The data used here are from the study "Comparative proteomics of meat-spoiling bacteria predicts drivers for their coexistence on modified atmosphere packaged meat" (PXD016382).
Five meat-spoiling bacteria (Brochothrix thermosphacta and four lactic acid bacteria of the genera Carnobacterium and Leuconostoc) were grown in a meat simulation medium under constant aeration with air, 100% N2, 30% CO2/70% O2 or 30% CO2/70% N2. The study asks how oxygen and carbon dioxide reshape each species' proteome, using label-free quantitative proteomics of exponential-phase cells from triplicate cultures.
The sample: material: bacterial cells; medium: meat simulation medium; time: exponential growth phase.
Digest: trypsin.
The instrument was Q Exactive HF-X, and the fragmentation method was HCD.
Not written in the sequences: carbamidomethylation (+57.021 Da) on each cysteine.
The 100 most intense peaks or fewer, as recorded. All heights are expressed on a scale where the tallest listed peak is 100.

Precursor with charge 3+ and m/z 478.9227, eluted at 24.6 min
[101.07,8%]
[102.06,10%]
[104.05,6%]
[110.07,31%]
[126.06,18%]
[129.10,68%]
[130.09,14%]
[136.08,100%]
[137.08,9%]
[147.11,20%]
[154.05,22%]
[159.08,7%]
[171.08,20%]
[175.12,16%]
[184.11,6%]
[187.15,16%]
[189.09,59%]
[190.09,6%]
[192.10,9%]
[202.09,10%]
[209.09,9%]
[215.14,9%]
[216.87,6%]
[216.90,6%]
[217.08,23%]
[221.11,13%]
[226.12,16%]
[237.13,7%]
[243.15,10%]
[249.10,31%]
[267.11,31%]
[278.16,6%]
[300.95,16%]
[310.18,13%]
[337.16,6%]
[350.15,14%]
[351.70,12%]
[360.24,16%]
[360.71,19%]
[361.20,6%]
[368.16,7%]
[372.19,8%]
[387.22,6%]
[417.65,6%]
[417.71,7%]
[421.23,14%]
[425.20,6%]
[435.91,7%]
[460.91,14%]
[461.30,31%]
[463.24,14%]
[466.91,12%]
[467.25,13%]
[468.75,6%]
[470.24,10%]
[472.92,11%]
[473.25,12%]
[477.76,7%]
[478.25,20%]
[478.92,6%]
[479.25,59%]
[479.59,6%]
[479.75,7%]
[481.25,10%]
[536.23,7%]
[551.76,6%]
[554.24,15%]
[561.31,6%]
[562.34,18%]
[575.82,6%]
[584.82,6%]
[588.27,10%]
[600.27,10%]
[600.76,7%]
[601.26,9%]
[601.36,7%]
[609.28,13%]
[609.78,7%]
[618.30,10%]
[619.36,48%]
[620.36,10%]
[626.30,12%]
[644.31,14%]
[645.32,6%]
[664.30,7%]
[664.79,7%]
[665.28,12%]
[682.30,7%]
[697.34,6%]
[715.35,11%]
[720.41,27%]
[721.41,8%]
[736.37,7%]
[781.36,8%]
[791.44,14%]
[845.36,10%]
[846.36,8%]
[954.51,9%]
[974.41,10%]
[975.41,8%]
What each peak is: 175.12 (y1) | 360.24 (y3) | 562.34 (y5) | 619.36 (y6) | 310.18 (y6++) | 720.41 (y7) | 360.71 (y7++) | 791.44 (y8) | 954.51 (y9) | 435.91 (y12+++) | 267.11 (b2) | 368.16 (b3) | 481.25 (b4) | 644.31 (b5) | 715.35 (b6) | 601.36 (y6-H2O) | 351.70 (y7-H2O++) | 387.22 (y8-H2O++) | 468.75 (y9-H2O++) | 575.82 (y11-H2O++) | 249.10 (b2-H2O) | 350.15 (b3-H2O) | 463.24 (b4-H2O) | 626.30 (b5-H2O) | 697.34 (b6-H2O) | 102.06 (a1) | 472.92 (parent-H2O+++) | 473.25 (parent-NH3+++) | 159.08 (int(TG)) | 187.15 (int(TL-CO)) | 215.14 (int(TL)) | 110.07 (imm(H)) | 136.08 (imm(Y)) | 137.08 (imm(Y) M+1) | 620.36 (y6 M+1) | 721.41 (y7 M+1)
Proposed peptide: EHTLYATGTTGKR - near certain
Elemental formula: C61H99N19O21 | Theoretical neutral mass: 1433.7263 Da | Bond coverage: 10 of 12 | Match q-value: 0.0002 | Source protein: Methylglyoxal synthase (mgsA, A0AAW9K6P3) | Position in protein: 28-40 | Neutral mass: 1433.746 Da | Order taken from the database: G11-K12
Probable co-eluting peptide: SENKEYQEM[Oxidation]MK [z=3] - 147.11 (y1) | 217.08 (b2) | 278.16 (y2) | 425.20 (y3) | 554.24 (y4) | 588.27 (b5) | 682.30 (y5) | 845.36 (y6) | 974.41 (y7)